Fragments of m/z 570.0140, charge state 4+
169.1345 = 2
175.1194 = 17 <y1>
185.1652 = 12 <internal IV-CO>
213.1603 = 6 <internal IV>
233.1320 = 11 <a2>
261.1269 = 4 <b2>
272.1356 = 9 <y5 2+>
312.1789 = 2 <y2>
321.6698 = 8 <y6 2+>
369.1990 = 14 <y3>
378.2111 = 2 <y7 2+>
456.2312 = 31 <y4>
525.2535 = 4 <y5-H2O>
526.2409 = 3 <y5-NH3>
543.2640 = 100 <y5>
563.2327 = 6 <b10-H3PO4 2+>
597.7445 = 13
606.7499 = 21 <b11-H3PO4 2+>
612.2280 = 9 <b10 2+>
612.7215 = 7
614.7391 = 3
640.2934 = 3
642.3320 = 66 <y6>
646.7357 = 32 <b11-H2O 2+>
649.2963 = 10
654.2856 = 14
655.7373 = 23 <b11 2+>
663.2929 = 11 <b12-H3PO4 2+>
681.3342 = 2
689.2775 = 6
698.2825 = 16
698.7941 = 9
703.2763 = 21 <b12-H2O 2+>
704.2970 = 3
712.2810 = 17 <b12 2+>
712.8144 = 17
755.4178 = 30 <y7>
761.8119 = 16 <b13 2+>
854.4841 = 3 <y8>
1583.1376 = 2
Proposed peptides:
* M(ox)LKGNS(ph)HEDDSIVIVSSGHR	firm
Mods: oxidation on M1 and phosphorylation on S6
Elemental formula: C90H150N29O36PS
Precursor mass error: +0.5 ppm
Explained intensity: 82%
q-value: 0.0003
Protein match: PIPK domain-containing protein (ppk-1, O01759)
Location: 469-488
Organism: Caenorhabditis elegans
Residues whose order the peaks leave open: M1-L2, K3-D10

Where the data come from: Sample organism: Caenorhabditis elegans. Sample conditions: material: whole animals, neuronal proteins labelled by TurboID; genotype: pan-neuronal pkc-1(A160E) gain of function; pan-neuronal TurboID; time: young adult; extract: streptavidin-enriched proteins, phosphopeptides. Cleavage enzyme: trypsin. Fragmentation: HCD; instrument: Q Exactive HF.